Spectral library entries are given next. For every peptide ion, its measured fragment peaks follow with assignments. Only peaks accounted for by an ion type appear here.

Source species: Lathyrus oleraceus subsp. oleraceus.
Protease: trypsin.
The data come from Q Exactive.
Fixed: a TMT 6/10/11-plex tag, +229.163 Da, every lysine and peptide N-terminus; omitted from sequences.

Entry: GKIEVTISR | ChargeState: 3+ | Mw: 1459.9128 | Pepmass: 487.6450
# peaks
peak 112.087 I=0.064 "imm R-17"; peak 158.092 I=0.179 "y1-17"; peak 175.119 I=0.475 "y1"; peak 230.170 I=0.755 "whole tag"; peak 245.124 I=0.107 "y2-17"
peak 259.197 I=0.060 "a1"; peak 262.151 I=0.064 "y2"; peak 379.269 I=0.081 "b3^2"; peak 476.283 I=0.087 "y4"; peak 575.351 I=0.181 "y5"
peak 616.454 I=0.114 "a2"; peak 644.449 I=0.166 "b2"; peak 704.394 I=0.089 "y6"; peak 729.537 I=0.322 "a3"; peak 817.476 I=0.144 "y7"
peak 858.581 I=0.211 "a4"; peak 886.575 I=1.000 "b4"; peak 957.651 I=0.208 "a5"; peak 985.644 I=0.453 "b5"; peak 1058.696 I=0.170 "a6"
peak 1068.683 I=0.271 "b6-18"; peak 1086.692 I=0.507 "b6"; peak 1174.736 I=0.069 "y8"; peak 1460.919 I=0.887 "p"
END
Estimated confidence: 0.99

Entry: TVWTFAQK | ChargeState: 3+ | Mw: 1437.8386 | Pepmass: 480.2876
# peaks
peak 120.081 I=1.000 "imm F"; peak 159.092 I=0.123 "imm W"; peak 191.118 I=0.045 "internal-FA-28"; peak 200.103 I=0.018 "internal-AQ"; peak 219.113 I=0.016 "internal-FA"
peak 230.170 I=0.399 "whole tag"; peak 303.223 I=0.093 "a1"; peak 331.218 I=0.369 "b1"; peak 359.250 I=0.016 "y1-17"; peak 376.276 I=0.571 "y1"
peak 402.291 I=0.154 "a2"; peak 412.276 I=0.056 "b2-18"; peak 430.286 I=0.540 "b2"; peak 486.326 I=0.110 "y2-18"; peak 487.308 I=0.361 "y2-17"
peak 504.335 I=0.348 "y2"; peak 558.345 I=0.034 "y3-17"; peak 575.372 I=0.335 "y3"; peak 588.369 I=0.159 "a3"; peak 616.366 I=0.363 "b3"
peak 689.420 I=0.101 "a4"; peak 699.403 I=0.362 "b4-18"; peak 717.414 I=0.285 "b4"; peak 722.440 I=0.055 "y4"; peak 836.491 I=0.019 "a5"
peak 864.484 I=0.017 "b5"
END
Estimated confidence: 0.99

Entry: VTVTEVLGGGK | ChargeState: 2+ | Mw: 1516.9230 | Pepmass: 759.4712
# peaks
peak 230.170 I=1.000 "whole tag"; peak 301.244 I=0.312 "a1"; peak 302.171 I=0.021 "internal-TVT"; peak 312.155 I=0.023 "internal-VTE-18"; peak 329.238 I=0.378 "b1"
peak 330.166 I=0.034 "internal-VTE"; peak 376.275 I=0.134 "y1"; peak 402.291 I=0.038 "a2"; peak 412.276 I=0.058 "b2-18"; peak 430.286 I=0.408 "b2"
peak 431.213 I=0.035 "internal-TVTE"; peak 433.297 I=0.105 "y2"; peak 490.319 I=0.135 "y3"; peak 501.359 I=0.079 "a3"; peak 511.344 I=0.037 "b3-18"
peak 529.355 I=0.190 "b3"; peak 547.340 I=0.328 "y4"; peak 602.407 I=0.032 "a4"; peak 612.391 I=0.035 "b4-18"; peak 630.402 I=0.214 "b4"
peak 660.423 I=0.243 "y5"; peak 741.434 I=0.075 "b5-18"; peak 858.515 I=0.208 "b6"; peak 888.536 I=0.095 "y7"; peak 971.591 I=0.046 "b7"
peak 989.580 I=0.147 "y8"; peak 1028.610 I=0.030 "b8"; peak 1088.653 I=0.041 "y9"; peak 1189.694 I=0.110 "y10"
END
Estimated confidence: 0.99

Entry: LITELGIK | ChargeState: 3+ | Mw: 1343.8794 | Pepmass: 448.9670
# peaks
peak 143.118 I=0.135 "internal-LG-28"; peak 171.113 I=0.019 "internal-LG"; peak 197.128 I=0.018 "internal-IT-18"; peak 213.087 I=0.012 "internal-TE-18"; peak 215.139 I=0.013 "internal-IT"
peak 230.170 I=0.463 "whole tag"; peak 231.097 I=0.011 "internal-TE"; peak 315.259 I=0.202 "a1"; peak 343.254 I=0.596 "b1"; peak 359.249 I=0.028 "y1-17"
peak 376.275 I=1.000 "y1"; peak 428.343 I=0.117 "a2"; peak 456.338 I=0.405 "b2"; peak 489.359 I=0.194 "y2"; peak 528.371 I=0.010 "y3-18"
peak 529.392 I=0.045 "a3"; peak 539.375 I=0.369 "b3-18"; peak 546.381 I=0.585 "y3"; peak 557.385 I=0.367 "b3"; peak 658.433 I=0.201 "a4"
peak 659.467 I=0.025 "y4"; peak 668.417 I=0.144 "b4-18"; peak 686.428 I=0.604 "b4"; peak 771.519 I=0.020 "a5"; peak 799.512 I=0.057 "b5"
peak 856.533 I=0.078 "b6"
END
Estimated confidence: 0.98

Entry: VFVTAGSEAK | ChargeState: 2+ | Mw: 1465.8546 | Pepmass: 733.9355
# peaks
peak 120.081 I=0.036 "imm F"; peak 230.170 I=1.000 "whole tag"; peak 301.243 I=0.332 "a1"; peak 329.238 I=0.490 "b1"; peak 330.181 I=0.011 "internal-FVT-18"
peak 348.191 I=0.015 "internal-FVT"; peak 376.275 I=0.198 "y1"; peak 447.313 I=0.238 "y2"; peak 476.307 I=0.451 "b2"; peak 547.380 I=0.087 "a3"
peak 558.346 I=0.015 "y3-18"; peak 575.375 I=0.162 "b3"; peak 576.355 I=0.030 "y3"; peak 648.427 I=0.020 "a4"; peak 658.414 I=0.035 "b4-18"
peak 663.385 I=0.057 "y4"; peak 676.422 I=0.163 "b4"; peak 719.465 I=0.036 "a5"; peak 720.408 I=0.177 "y5"; peak 724.925 I=0.012 "p-18^2"
peak 729.451 I=0.043 "b5-18"; peak 747.460 I=0.040 "b5"; peak 791.445 I=0.135 "y6"; peak 804.482 I=0.055 "b6"; peak 863.515 I=0.015 "a7"
peak 874.484 I=0.012 "y7-18"; peak 891.514 I=0.043 "b7"; peak 892.493 I=0.200 "y7"; peak 991.561 I=0.113 "y8"; peak 1020.557 I=0.040 "b8"
peak 1091.588 I=0.025 "b9"; peak 1120.617 I=0.017 "y9-18"; peak 1138.631 I=0.155 "y9"; peak 1466.861 I=0.248 "p"
END
Estimated confidence: 0.99